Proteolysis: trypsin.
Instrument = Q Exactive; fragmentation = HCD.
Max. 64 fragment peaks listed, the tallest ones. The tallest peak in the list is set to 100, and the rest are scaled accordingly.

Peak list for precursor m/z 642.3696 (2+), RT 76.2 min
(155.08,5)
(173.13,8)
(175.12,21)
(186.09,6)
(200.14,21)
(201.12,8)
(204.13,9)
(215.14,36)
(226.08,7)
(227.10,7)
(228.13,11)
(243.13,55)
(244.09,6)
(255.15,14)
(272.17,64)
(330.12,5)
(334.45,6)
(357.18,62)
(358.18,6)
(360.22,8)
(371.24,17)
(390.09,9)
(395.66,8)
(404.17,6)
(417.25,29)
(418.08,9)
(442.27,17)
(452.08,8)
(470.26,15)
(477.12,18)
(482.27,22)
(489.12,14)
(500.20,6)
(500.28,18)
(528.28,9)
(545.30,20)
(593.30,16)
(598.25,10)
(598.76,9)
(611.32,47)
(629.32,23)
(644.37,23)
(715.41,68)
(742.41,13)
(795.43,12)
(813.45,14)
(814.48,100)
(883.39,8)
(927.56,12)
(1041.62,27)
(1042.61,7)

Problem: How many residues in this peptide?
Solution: 13 residues in total.

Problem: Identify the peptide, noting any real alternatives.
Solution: {"LENIVAVQGGVGK": "99%"}

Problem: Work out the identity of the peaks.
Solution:
186.09	internal QG
200.14	internal NI-CO
204.13	y2
215.14	a2
228.13	internal NI
243.13	b2
244.09	internal EN
357.18	b3
360.22	y4
417.25	y5
442.27	a4
470.26	b4
528.28	y6-NH3
545.30	y6
644.37	y7
715.41	y8
814.48	y9
927.56	y10
1041.62	y11

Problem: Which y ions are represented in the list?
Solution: y2, y4, y5, y6, y7, y8, y9, y10 and y11.